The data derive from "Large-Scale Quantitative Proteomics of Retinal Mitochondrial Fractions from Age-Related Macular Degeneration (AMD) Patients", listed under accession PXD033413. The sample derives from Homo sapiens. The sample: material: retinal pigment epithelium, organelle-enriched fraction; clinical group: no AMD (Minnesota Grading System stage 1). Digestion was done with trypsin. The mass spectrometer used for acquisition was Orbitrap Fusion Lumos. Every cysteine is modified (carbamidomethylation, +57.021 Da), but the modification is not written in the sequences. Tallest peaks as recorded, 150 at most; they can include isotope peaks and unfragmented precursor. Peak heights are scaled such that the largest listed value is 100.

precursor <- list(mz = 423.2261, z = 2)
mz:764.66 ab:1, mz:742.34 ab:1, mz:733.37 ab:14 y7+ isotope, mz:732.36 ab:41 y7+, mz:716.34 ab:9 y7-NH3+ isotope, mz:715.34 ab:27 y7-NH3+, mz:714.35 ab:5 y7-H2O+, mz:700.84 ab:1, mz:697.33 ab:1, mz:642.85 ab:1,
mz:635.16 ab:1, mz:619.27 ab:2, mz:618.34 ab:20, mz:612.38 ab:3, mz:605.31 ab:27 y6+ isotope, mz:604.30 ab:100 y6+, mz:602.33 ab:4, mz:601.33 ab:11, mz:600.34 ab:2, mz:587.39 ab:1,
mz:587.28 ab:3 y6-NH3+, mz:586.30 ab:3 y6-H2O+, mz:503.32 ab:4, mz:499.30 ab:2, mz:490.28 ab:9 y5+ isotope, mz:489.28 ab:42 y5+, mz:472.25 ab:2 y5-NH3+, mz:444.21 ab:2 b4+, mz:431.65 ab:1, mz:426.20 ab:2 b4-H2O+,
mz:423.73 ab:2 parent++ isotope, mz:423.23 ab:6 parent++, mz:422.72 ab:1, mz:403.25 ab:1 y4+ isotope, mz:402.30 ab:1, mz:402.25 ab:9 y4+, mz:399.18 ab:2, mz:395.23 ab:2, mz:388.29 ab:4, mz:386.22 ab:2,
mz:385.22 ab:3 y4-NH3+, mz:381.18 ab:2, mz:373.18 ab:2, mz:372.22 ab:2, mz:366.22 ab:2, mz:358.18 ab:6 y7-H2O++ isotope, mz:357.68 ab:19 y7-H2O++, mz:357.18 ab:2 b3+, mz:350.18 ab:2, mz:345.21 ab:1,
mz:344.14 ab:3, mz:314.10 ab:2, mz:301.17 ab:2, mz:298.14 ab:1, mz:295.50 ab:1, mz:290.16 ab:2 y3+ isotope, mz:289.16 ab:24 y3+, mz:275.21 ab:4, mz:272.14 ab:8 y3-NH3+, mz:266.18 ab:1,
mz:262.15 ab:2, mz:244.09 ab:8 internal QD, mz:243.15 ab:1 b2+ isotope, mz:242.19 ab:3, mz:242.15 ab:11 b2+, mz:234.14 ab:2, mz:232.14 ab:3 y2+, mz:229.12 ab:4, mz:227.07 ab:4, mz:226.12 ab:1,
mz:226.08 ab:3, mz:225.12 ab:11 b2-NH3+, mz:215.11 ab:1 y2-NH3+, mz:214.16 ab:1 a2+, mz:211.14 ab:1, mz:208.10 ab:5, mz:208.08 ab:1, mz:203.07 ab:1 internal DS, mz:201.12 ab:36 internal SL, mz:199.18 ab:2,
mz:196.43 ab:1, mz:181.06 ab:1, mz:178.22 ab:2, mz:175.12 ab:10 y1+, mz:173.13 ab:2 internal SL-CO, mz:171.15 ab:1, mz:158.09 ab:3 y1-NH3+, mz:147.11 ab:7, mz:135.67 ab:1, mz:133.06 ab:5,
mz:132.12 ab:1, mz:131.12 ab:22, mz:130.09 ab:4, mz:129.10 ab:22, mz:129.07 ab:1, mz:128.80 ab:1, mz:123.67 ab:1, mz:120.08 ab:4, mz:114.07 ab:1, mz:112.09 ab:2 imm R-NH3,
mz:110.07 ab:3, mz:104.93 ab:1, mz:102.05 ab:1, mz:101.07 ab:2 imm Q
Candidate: IQDSLGGR
Certainty: firm
Chemical formula: C34H60N12O13
Calculated monoisotopic mass: 844.4403 Da
Precursor error: -3.1 ppm
Matched intensity: 69%
Backbone bonds with an ion: 7 of 7
Measured neutral mass: 844.438 Da